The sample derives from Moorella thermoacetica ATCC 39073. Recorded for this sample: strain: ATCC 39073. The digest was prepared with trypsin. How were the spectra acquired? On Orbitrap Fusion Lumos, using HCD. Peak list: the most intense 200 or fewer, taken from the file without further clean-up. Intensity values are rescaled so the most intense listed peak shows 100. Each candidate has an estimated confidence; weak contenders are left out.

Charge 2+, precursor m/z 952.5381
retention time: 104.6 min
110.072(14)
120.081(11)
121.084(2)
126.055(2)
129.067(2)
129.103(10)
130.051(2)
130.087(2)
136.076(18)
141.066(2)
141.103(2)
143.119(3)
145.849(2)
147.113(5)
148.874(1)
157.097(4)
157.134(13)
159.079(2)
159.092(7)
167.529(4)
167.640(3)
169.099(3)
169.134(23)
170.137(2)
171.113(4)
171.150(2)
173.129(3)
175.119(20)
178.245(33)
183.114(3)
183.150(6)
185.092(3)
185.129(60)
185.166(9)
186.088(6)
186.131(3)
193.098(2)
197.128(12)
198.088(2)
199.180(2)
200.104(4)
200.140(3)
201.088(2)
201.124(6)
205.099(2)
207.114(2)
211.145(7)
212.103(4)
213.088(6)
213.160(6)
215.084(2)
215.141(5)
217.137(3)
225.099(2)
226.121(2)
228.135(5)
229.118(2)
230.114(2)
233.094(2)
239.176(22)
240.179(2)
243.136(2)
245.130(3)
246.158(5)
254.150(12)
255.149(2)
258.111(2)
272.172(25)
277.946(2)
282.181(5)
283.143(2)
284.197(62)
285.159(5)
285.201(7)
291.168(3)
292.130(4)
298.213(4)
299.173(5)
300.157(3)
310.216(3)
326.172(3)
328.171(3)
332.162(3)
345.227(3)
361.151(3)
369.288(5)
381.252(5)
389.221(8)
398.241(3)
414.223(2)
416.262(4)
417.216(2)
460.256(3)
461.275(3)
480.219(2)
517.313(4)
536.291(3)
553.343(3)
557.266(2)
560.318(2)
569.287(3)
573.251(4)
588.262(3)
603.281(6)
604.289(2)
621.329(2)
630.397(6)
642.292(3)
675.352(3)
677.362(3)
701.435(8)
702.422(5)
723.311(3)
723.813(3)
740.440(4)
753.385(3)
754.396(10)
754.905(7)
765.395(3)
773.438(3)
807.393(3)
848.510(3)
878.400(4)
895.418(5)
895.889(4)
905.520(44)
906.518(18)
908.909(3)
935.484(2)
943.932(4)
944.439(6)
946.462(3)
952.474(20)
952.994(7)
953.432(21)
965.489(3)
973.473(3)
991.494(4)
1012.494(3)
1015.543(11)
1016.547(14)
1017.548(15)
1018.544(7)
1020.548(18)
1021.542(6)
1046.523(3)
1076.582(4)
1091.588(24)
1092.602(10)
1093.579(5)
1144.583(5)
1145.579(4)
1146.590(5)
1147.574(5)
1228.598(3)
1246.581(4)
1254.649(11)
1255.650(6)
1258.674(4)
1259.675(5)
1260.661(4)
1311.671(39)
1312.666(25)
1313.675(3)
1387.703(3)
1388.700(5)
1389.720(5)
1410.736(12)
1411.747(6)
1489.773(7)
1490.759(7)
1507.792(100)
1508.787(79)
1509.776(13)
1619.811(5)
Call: LAVIPVGYADGFALTAVAR, 0.99
Modified residues: none; Formula: C89H142N22O24; Precursor mass error: +2.6 ppm; Share of listed intensity explained: 58%; Bonds covered: 17 of 18; Residues the ladder does not order: L1-A2
Matched peaks:
- 175.119: y1
- 246.158: y2
- 345.227: y3
- 416.262: y4
- 517.313: y5
- 630.397: y6
- 701.435: y7
- 848.510: y8
- 905.520: y9
- 1020.548: y10
- 1091.588: y11
- 1254.649: y12
- 1311.671: y13
- 1410.736: y14
- 1507.792: y15
- 754.396: y15^2+
- 185.129: b2
- 284.197: b3
- 1489.773: y15-H2O
- 1490.759: y15-NH3
- 157.134: a2
- 129.103: int VG-CO
- 143.119: int AV-CO
- 157.097: int VG
- 169.134: int PV-CO
- 171.113: int AV
- 183.150: int IP-CO
- 185.166: int VI-CO
- 197.128: int PV
- 205.099: int GF
- 211.145: int IP
- 213.160: int VI
- 215.141: int LT
- 254.150: int PVG
- 292.130: int GYA
- 381.252: int AVIP
- 389.221: int GFAL
- 417.216: int PVGY
- 603.281: int PVGYAD
- 120.081: immonium F
- 136.076: immonium Y
- 121.084: immonium F iso1
- 170.137: int PV-CO iso1
- 186.131: b2 iso1
- 285.201: b3 iso1
- 604.289: int PVGYAD iso1
- 906.518: y9 iso1
- 1021.542: y10 iso1
- 1255.650: y12 iso1
- 1312.666: y13 iso1
- 1313.675: y13 iso2
- 1411.747: y14 iso1
- 1508.787: y15 iso1